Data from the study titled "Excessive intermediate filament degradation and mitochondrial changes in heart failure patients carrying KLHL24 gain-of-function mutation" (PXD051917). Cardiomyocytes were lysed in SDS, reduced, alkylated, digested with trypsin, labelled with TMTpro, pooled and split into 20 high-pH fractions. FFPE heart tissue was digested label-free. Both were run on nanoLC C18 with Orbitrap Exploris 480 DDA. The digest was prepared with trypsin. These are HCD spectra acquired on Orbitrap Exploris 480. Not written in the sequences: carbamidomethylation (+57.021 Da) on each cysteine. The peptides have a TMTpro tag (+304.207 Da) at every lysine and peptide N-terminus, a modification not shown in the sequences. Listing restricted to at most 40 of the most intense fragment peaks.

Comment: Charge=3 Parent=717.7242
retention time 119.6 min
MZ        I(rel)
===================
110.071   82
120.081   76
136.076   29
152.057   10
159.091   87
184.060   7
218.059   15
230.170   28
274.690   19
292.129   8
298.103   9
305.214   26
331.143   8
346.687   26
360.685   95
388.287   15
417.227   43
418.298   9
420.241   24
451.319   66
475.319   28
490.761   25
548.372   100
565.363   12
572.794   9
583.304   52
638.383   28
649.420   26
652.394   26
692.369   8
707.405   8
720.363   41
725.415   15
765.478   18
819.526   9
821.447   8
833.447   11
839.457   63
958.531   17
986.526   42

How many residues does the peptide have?
A total of 13 residues.

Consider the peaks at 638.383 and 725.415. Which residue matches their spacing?
The gap equals 87.032 and corresponds to serine (S), which has a residue mass of 87.032.

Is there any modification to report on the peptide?
No, none to report.

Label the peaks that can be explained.
* 120.081 = immonium F
* 136.076 = immonium Y
* 159.091 = immonium W
* 218.059 = int CG
* 274.690 = y2++
* 305.214 = intact tag
* 331.143 = int CGI
* 451.319 = y1
* 475.319 = b2
* 548.372 = y2
* 638.383 = b3
* 649.420 = y3
* 707.405 = b4-H2O
* 725.415 = b4
* 819.526 = y5
* 821.447 = b5-H2O
* 839.457 = b5
* 958.531 = a6
* 986.526 = b6

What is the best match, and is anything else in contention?
GLYSNFWCGITPK (confident)

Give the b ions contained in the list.
b2, b3, b4, b5 and b6.

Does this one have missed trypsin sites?
No.

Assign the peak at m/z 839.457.
The m/z 839.457 peak is b5, meaning the first 5 residues (GLYSN), charge 1+.

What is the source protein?
Procollagen galactosyltransferase 2 (COLGALT2, Q8IYK4), residues 197 to 209.